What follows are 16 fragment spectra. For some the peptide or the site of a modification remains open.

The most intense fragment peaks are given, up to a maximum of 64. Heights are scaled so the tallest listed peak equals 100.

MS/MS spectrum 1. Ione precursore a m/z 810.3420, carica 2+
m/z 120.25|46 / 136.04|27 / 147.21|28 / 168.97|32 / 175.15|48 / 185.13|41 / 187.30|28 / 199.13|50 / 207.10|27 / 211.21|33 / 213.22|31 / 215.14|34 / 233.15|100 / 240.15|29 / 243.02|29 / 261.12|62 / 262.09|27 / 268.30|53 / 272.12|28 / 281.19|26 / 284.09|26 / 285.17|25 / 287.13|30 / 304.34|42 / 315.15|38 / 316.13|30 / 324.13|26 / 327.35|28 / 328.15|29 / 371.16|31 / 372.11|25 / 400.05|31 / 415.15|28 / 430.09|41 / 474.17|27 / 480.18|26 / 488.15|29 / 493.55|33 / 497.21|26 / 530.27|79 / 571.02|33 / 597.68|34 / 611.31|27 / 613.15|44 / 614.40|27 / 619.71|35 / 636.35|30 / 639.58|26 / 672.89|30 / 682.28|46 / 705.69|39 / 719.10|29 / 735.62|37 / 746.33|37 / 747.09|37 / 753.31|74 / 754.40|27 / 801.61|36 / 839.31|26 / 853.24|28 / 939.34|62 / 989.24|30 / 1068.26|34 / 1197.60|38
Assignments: y1+ at 175.15, a2+ at 233.15, b2-H2O+ at 243.02, b2+ at 261.12, y2-NH3+ at 287.13, y2+ at 304.34, y3-H2O+ at 415.15, y4+ at 530.27, y6-H3PO4+ at 746.33, precursor-H2O++ at 801.61
Candidate peptides:
1. FLEESVAM(ox)S(ph)PEER (95%)
Modified residues: oxidation on M8 and phosphorylation on S9
Mass error: +6.7 ppm
Protein match: Ubiquitin carboxyl-terminal hydrolase isozyme L3 (Uchl3, Q91Y78)

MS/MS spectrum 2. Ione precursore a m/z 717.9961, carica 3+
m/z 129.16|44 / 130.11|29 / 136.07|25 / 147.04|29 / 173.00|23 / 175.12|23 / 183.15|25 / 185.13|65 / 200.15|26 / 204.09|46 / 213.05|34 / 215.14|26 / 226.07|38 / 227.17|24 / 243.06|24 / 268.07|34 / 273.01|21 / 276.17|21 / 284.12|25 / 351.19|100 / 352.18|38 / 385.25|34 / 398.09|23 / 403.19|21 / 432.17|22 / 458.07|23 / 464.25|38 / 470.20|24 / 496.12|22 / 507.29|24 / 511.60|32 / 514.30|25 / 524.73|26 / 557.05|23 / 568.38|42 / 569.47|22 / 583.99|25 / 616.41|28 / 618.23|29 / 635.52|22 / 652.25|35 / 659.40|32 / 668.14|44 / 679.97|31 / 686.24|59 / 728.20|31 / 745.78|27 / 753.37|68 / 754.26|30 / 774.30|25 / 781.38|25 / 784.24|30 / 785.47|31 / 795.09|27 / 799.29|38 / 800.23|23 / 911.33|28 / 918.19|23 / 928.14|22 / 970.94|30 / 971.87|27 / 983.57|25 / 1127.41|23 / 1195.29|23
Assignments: y1-H2O+ at 129.16, y1+ at 147.04, b2+ at 173.00, y2+ at 204.09, y3+ at 351.19, y4+ at 464.25, b5-H3PO4+ at 470.20, y6+ at 652.25, b7-H3PO4+ at 686.24, b15-H3PO4++ at 745.78, y7+ at 753.37, y7+ isotope at 754.26, b7+ at 784.24, b15-H2O++ at 785.47, b8-H3PO4+ at 799.29, b8-H3PO4+ isotope at 800.23, y9+ at 911.33, b10+ at 1127.41
Candidate peptides:
1. ATLS(ph)DSEIETNSATSTIFGK (50%)
2. ATLSDS(ph)EIETNSATSTIFGK (25%)
3. ATLSDSEIET(ph)NSATSTIFGK (10%)
4. AT(ph)LSDSEIETNSATSTIFGK (5%)
Protein match: MAP kinase-activating death domain protein (Madd, O08873)

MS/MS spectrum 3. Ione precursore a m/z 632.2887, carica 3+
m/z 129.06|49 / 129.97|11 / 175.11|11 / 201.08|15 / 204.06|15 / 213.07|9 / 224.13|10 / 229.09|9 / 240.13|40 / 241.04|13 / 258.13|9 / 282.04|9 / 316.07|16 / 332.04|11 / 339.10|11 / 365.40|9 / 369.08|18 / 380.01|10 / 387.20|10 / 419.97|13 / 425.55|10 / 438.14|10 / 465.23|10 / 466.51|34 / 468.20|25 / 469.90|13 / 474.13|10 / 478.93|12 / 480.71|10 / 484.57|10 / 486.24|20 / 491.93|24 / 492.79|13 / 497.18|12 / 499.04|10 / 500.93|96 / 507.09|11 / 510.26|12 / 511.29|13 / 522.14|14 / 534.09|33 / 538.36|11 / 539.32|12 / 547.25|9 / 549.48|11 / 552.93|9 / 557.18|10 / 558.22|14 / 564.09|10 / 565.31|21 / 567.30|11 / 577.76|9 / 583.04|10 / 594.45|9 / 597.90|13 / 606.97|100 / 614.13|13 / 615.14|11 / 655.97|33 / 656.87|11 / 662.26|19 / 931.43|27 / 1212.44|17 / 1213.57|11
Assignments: y1+ at 175.11, b2-H2O+ at 240.13, b2+ at 258.13, b3-H2O+ at 369.08, b3+ at 387.20, y9++ at 466.51, b4-H2O+ at 468.20, b4+ at 486.24, y10-H3PO4++ at 500.93, y5+ at 534.09, y11-H3PO4++ at 558.22, b5-H2O+ at 567.30, y12-H3PO4++ or y11++ at 606.97, y12++ at 655.97, y6+ at 662.26, y9+ at 931.43, y12-H3PO4+ at 1212.44
Candidate peptides:
1. EKEVVPDS(ph)PGDKGSTNR (99%)
Modified residues: phosphorylation on S8
Mass error: -1.4 ppm
Protein match: Microtubule-associated protein 1A (Map1a, P34926)

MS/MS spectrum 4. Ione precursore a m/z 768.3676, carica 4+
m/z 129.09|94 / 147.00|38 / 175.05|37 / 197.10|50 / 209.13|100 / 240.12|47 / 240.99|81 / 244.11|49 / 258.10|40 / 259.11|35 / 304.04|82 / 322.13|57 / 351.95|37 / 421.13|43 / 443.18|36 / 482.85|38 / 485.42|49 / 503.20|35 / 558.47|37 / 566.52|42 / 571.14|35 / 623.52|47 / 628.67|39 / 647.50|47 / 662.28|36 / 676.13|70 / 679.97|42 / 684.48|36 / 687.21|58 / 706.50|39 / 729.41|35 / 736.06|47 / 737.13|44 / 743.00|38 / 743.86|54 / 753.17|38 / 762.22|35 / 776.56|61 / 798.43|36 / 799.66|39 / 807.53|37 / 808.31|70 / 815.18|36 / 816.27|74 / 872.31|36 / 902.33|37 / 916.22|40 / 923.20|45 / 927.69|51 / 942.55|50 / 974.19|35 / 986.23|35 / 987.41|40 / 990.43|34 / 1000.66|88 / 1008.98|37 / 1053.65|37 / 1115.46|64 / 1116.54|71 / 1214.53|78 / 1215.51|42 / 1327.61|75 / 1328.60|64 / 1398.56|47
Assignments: y1+ at 175.05, b2+ at 244.11, y3+ at 485.42, b10++ at 623.52, precursor-H3PO4++++ at 743.86, b13++ at 808.31, b15++ at 923.20, b16++ at 987.41, y10+ at 1327.61, y10+ isotope at 1328.60
Candidate peptides:
1. QDLWHRPLAKQQLETQDQNQQET(ph)R (90%)
2. QDLWHRPLAKQQLET(ph)QDQNQQETR (10%)
Modified residues: phosphorylation on T23
Mass error: -0.2 ppm

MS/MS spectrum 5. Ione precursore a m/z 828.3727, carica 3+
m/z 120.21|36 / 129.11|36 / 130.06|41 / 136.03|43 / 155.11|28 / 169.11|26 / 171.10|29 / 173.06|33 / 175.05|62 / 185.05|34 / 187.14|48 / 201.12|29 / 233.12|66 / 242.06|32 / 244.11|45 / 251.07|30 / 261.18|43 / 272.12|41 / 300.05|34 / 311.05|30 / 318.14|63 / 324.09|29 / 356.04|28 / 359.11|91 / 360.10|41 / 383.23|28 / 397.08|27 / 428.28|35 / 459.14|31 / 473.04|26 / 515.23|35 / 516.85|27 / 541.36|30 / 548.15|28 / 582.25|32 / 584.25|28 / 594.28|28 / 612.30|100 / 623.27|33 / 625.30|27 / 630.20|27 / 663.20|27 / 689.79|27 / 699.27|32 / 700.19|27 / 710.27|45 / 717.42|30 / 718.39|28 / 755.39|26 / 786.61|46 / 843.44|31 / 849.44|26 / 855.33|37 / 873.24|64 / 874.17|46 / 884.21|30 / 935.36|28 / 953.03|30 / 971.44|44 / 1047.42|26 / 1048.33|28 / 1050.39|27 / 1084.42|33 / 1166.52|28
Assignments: imm(F) at 120.21, b2-H2O+ at 169.11, y1+ at 175.05, b2+ at 187.14, a3+ at 272.12, b3+ at 300.05, y3+ at 359.11, b4+ at 397.08, y4-H3PO4+ at 428.28, y5-H3PO4+ at 515.23, b6+ at 541.36, y6-H3PO4+ at 612.30, y7-H3PO4+ at 699.27, y6+ at 710.27, y8+ at 884.21, a10+ at 935.36, y9+ at 971.44, y10+ at 1084.42
Candidate peptides:
1. ADLPGSSSTFTTSFISSSPSS(ph)PSR (90%)
2. ADLPGSSSTFTTSFISSSPS(ph)SPSR (5%)
Modified residues: phosphorylation on S21
Mass error: +2.5 ppm
Protein match: Sorbin and SH3 domain-containing protein 2 (Sorbs2, O35413)

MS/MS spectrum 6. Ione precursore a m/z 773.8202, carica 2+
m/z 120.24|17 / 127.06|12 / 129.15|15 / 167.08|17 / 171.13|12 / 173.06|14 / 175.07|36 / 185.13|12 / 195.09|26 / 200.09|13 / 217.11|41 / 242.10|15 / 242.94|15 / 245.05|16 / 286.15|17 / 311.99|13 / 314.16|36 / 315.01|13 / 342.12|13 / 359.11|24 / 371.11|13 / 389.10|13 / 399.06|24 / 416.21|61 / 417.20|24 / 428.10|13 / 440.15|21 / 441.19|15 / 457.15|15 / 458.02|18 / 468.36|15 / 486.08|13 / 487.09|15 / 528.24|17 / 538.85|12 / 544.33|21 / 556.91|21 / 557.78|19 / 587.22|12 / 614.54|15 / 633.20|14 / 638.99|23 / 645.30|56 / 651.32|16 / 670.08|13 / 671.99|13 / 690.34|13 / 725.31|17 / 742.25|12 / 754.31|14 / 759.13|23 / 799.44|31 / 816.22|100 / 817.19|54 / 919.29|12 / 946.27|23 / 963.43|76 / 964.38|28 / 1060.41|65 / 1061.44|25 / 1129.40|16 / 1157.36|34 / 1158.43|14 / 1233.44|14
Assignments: b2+ at 173.06, y1+ at 175.07, y2-NH3+ at 245.05, y3-NH3+ at 342.12, y3+ at 359.11, b4-H3PO4+ at 389.10, y4+ at 416.21, b5-H3PO4+ at 486.08, b4+ at 487.09, y5+ at 544.33, b6-H3PO4+ at 633.20, y12-H3PO4++ at 638.99, y6+ at 645.30, b7-H3PO4+ at 690.34, y7-NH3+ at 742.25, y8+ at 816.22, y8+ isotope at 817.19, y9+ at 963.43, y9+ isotope at 964.38, y10+ at 1060.41, y10+ isotope at 1061.44, y11-H3PO4+ at 1129.40
Candidate peptides:
1. GDFS(ph)PFGNTQGPSR (99%)
Modified residues: phosphorylation on S4
Mass error: +0.6 ppm
Protein match: Rab3 GTPase-activating protein non-catalytic subunit (Rab3gap2, Q5U1Z0)

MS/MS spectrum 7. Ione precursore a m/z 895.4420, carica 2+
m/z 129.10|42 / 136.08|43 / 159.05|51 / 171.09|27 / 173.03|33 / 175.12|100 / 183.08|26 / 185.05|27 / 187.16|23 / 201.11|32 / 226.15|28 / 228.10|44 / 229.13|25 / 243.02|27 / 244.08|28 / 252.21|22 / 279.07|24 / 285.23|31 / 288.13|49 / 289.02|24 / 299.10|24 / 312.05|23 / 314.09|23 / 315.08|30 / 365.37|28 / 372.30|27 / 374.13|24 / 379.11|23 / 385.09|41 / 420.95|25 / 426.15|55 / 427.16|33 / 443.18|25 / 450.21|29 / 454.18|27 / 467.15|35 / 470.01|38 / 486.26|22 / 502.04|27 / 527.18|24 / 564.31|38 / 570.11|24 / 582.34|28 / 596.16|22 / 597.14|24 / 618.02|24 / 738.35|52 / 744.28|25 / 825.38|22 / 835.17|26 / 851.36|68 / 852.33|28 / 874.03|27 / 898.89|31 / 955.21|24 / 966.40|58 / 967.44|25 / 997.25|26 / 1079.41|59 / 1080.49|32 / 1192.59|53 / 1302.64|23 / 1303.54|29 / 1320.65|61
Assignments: no assignments
Candidate peptides: unknown

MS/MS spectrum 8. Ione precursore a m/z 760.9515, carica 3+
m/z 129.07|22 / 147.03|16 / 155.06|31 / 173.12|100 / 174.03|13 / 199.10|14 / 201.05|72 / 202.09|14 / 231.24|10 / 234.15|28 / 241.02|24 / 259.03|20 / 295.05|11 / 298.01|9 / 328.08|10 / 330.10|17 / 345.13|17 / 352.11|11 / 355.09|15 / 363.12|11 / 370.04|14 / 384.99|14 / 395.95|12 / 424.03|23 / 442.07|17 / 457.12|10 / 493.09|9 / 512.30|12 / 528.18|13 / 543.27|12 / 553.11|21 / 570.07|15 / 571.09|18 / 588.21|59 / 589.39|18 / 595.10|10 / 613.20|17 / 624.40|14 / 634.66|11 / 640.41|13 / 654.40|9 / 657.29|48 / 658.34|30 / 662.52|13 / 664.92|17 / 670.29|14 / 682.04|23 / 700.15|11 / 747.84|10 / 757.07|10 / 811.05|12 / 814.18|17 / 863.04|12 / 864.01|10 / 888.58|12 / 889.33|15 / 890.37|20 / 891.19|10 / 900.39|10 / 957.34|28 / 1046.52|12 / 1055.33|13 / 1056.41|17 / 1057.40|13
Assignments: y1-H2O+ at 129.07, y1+ at 147.03, a2+ at 173.12, b2+ at 201.05, y2+ at 234.15, b3+ at 330.10, y3-H2O+ at 345.13, y3+ at 363.12, y5+ at 588.21, y5+ isotope at 589.39, y6-H3PO4+ at 657.29, y16-H3PO4++ at 863.04, y8-H3PO4+ at 900.39, y9-H3PO4+ at 957.34, y9+ at 1055.33, y19-H3PO4++ or y10-H3PO4+ at 1056.41
Candidate peptides:
1. AEEEGGS(ph)EEEVGDKS(ph)PQESK (99%)
Modified residues: phosphorylation on S7 and phosphorylation on S15
Mass error: -1.3 ppm
Protein match: Neurofilament medium polypeptide (Nefm, P12839)

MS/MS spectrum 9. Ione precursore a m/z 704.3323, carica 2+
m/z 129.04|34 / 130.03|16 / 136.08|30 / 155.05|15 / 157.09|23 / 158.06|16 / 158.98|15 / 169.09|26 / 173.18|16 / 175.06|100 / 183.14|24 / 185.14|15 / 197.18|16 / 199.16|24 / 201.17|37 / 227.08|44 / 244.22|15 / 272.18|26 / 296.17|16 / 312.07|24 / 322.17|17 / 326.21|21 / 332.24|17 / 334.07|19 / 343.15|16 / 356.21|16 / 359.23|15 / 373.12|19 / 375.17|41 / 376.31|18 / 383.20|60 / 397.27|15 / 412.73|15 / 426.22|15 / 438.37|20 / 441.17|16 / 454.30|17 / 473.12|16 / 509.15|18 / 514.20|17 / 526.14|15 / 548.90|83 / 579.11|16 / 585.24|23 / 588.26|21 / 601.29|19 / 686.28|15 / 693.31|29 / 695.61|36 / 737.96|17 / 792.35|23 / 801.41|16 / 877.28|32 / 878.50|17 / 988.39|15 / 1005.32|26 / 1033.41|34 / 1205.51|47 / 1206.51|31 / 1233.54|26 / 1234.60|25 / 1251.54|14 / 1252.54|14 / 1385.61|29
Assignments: no assignments
Candidate peptides: none found

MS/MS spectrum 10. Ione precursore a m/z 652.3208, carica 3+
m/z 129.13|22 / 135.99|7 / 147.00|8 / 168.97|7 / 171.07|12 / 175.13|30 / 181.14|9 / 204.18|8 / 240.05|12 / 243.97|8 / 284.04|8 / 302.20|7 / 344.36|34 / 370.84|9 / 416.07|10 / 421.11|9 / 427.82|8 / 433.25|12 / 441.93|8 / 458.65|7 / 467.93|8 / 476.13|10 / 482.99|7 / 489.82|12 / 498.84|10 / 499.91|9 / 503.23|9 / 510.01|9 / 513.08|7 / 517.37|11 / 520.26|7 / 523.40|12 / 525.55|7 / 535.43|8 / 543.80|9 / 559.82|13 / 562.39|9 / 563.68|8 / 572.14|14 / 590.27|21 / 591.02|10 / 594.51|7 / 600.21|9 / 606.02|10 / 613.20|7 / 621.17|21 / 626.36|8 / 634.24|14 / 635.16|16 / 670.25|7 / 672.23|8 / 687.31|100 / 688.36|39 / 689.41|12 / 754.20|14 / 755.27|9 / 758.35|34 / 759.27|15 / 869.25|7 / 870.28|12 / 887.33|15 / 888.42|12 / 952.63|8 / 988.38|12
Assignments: y1+ at 175.13, y6++ at 344.36, y3+ at 416.07, y4+ at 503.23, b10-H2O++ at 525.55, y5+ at 590.27, y12-H3PO4++ at 613.20, b13-H3PO4++ at 634.24, b12++ at 635.16, y6+ at 687.31, y6+ isotope at 688.36, y7+ at 758.35, y7+ isotope at 759.27, b8+ at 870.28, y8+ at 887.33, y9+ at 988.38
Candidate peptides:
1. KSTSIDT(ph)GPTEAPSSLKR (50%)
2. KSTSIDTGPT(ph)EAPSSLKR (15%)
3. KS(ph)TSIDTGPTEAPSSLKR (15%)
4. KSTS(ph)IDTGPTEAPSSLKR (10%)
Protein match: Intersectin-1 (Itsn1, Q9WVE9)

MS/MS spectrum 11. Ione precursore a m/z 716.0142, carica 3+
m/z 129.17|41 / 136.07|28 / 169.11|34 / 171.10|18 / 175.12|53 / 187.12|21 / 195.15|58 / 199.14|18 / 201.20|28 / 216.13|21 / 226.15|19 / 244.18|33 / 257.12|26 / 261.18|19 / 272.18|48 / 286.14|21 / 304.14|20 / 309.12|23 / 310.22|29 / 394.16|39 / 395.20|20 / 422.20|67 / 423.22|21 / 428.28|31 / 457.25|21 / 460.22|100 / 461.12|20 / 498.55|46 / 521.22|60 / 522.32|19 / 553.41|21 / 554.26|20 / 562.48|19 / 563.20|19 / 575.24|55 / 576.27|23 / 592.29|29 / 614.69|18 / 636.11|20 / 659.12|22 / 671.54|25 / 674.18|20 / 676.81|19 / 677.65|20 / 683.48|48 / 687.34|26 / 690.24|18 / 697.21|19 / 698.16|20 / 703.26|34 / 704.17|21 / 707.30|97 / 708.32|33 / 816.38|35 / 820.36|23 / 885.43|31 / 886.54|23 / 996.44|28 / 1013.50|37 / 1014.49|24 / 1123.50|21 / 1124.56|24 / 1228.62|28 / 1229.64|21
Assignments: y1+ at 175.12, b2+ at 195.15, b6++ at 261.18, y2-H2O+ at 286.14, y2+ at 304.14, b4+ at 309.12, b5+ at 422.20, b5+ isotope at 423.22, y4+ at 460.22, y4+ isotope at 461.12, b6+ at 521.22, b6+ isotope at 522.32, b16+++ at 563.20, y5+ at 575.24, y5+ isotope at 576.27, b7+ at 592.29, y12-H3PO4++ at 671.54, precursor-H3PO4+++ at 683.48, y6+ at 703.26, b8+ at 707.30, b8+ isotope at 708.32, y7+ at 816.38, b9+ at 820.36, y8-H3PO4+ at 885.43, y9-H3PO4+ at 1013.50, y9-H3PO4+ isotope at 1014.49, y11-H3PO4+ at 1228.62, y11-H3PO4+ isotope at 1229.64
Candidate peptides:
1. HGGGIVADLSQQS(ph)LKDGVER (70%)
2. HGGGIVADLS(ph)QQSLKDGVER (30%)
Protein match: Protein phosphatase 1 regulatory subunit 7 (Ppp1r7, Q5HZV9)

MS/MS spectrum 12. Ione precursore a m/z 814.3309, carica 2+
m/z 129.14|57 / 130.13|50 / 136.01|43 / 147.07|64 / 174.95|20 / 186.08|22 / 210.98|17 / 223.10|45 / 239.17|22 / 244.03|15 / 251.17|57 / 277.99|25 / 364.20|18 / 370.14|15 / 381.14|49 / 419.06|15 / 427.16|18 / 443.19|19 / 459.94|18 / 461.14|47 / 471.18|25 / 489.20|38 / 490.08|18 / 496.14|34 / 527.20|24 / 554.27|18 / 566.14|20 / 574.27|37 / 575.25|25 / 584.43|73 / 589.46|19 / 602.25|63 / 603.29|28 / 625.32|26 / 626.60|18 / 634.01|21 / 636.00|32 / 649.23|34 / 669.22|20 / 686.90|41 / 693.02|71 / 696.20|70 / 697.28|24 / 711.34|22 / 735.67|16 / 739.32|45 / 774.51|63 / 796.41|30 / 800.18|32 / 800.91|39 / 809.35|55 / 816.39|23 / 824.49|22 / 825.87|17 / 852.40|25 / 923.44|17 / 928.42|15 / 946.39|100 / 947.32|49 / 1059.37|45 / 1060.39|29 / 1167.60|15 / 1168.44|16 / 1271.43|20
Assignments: y1-H2O+ at 129.14, y1+ at 147.07, y2+ at 277.99, y3+ at 381.14, b4-H3PO4+ at 471.18, y4+ at 496.14, y5+ at 625.32, y11++ at 649.23, y6+ at 696.20, y6+ isotope at 697.28, y7+ at 809.35, y8-H2O+ at 928.42, y8+ at 946.39, y8+ isotope at 947.32, y9+ at 1059.37, y9+ isotope at 1060.39
Candidate peptides:
1. YS(ph)THLHLAEDCMK (50%)
2. YST(ph)HLHLAEDCMK (45%)
Protein match: Syntaxin-binding protein 1 (Stxbp1, P61765)

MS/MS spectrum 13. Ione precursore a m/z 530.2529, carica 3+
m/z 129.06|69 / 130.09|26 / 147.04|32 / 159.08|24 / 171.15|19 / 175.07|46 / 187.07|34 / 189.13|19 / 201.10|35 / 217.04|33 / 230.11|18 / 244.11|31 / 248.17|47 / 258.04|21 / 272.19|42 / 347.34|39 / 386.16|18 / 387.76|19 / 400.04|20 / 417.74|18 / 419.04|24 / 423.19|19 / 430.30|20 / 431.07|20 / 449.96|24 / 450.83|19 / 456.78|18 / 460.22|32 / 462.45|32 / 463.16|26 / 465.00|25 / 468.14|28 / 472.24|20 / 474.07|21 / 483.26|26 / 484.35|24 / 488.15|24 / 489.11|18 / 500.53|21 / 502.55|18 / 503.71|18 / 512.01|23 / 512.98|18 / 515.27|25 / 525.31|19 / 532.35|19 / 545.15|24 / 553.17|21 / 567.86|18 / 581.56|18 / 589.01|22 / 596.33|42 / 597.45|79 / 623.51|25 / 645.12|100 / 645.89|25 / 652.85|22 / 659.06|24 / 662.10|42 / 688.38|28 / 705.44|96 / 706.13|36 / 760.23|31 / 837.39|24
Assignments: y1-H2O+ at 129.06, y1+ at 147.04, y2-H2O+ at 230.11, y2+ at 248.17, y3+ at 347.34, y4+ at 460.22, y8++ at 483.26, y5+ or y10++ at 597.45, y11++ at 662.10, y7+ at 837.39
Candidate peptides:
1. VS(ph)ELDKCHHLVTK (99%)
Modified residues: phosphorylation on S2
Mass error: -7.0 ppm
Protein match: Tyrosine 3-monooxygenase (Th, P04177)

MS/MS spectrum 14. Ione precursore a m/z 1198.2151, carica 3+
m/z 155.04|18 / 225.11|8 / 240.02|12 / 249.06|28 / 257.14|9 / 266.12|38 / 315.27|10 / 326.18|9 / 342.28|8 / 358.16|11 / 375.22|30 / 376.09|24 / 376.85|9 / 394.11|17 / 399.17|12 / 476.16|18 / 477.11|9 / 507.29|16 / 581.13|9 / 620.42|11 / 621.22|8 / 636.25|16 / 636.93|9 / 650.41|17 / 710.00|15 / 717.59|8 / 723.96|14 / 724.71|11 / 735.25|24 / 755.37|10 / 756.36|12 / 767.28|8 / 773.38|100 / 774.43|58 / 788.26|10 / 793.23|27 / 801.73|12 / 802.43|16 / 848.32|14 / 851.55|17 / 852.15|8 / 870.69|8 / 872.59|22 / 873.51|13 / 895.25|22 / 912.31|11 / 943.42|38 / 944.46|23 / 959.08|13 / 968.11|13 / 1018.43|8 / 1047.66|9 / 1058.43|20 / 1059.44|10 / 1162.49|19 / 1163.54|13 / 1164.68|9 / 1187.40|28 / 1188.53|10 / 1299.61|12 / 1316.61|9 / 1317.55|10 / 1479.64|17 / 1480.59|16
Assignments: b2-NH3+ at 249.06, b2+ at 266.12, y3+ at 375.22, b3+ at 394.11, y4+ at 476.16, b4+ at 507.29, b5+ at 620.42, b11++ at 650.41, b12++ at 723.96, b6+ at 735.25, y7-H2O+ at 755.37, y7-NH3+ at 756.36, b13++ at 767.28, y7+ at 773.38, y7+ isotope at 774.43, b14-H3PO4++ at 801.73, b7+ at 848.32, y9+ at 943.42, y9+ isotope at 944.46, b17-H3PO4++ at 959.08, y10+ at 1058.43, y10+ isotope at 1059.44, b10+ at 1162.49, b10+ isotope at 1163.54, y11+ at 1187.40, y11+ isotope at 1188.53, b11+ at 1299.61, y12+ or b22-H2O++ at 1316.61, y13+ at 1479.64, y13+ isotope at 1480.59
Candidate peptides:
1. HQQLLDLAQDHFSS(ph)VSQVYEEDAVPSITPCR (65%)
2. HQQLLDLAQDHFSSVS(ph)QVYEEDAVPSITPCR (15%)
3. HQQLLDLAQDHFS(ph)SVSQVYEEDAVPSITPCR (15%)
Protein match: Cytochrome b-c1 complex subunit 1, mitochondrial (Uqcrc1, Q68FY0)

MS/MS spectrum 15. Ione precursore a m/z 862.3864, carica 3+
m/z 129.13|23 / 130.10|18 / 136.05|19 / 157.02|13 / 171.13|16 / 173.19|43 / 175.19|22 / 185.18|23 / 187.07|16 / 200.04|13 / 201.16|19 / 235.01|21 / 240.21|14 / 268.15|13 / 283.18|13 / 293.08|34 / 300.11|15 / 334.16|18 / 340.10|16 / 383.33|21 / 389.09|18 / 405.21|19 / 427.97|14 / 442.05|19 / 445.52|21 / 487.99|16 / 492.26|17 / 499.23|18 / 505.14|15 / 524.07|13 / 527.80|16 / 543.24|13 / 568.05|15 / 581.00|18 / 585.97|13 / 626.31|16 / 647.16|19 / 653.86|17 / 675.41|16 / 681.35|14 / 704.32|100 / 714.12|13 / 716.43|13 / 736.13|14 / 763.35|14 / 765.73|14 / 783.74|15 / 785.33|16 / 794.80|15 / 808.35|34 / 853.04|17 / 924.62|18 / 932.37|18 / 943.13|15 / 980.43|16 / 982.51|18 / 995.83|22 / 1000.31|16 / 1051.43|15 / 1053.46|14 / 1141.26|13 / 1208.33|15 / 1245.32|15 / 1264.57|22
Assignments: no assignments
Candidate peptides: not identified

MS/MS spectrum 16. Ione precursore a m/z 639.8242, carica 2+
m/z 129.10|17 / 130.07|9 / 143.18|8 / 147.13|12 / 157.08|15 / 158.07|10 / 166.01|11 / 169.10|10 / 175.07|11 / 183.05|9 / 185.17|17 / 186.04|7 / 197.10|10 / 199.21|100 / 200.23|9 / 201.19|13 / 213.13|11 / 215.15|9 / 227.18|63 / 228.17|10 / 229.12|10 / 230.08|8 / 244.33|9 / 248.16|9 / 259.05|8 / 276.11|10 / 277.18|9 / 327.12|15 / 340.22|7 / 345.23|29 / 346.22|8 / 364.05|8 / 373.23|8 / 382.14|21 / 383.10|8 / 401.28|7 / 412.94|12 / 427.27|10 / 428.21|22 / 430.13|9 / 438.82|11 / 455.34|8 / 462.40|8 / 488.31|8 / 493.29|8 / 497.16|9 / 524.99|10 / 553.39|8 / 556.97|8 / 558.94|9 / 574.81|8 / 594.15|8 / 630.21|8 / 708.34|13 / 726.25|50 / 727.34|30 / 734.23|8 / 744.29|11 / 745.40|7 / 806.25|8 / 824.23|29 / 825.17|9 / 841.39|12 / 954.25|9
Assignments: y1-H2O+ at 129.10, y1+ at 147.13, a2+ at 199.21, b2+ at 227.18, y2+ at 248.16, b3+ at 340.22, y3+ at 345.23, y7++ at 412.94, a4+ at 427.27, y4-H3PO4+ at 428.21, b4+ at 455.34, y7-H3PO4+ at 726.25, y6+ at 727.34, y7-H2O+ at 806.25, y7+ at 824.23, y7+ isotope at 825.17, y8-H3PO4+ at 841.39
Candidate peptides:
1. LLLDPSNT(ph)PTK (95%)
2. LLLDPS(ph)NTPTK (5%)
Modified residues: phosphorylation on T8
Mass error: +5.5 ppm
Protein match: Ragulator complex protein LAMTOR1 (Lamtor1, Q6P791)

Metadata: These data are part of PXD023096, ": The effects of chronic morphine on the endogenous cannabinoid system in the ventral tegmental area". Species: Rattus norvegicus. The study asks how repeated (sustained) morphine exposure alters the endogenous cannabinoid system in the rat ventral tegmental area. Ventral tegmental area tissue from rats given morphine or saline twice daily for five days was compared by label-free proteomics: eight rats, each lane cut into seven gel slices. The instrument used was Orbitrap Fusion Lumos. The fragment scans are low resolution (about ±0.5 m/z).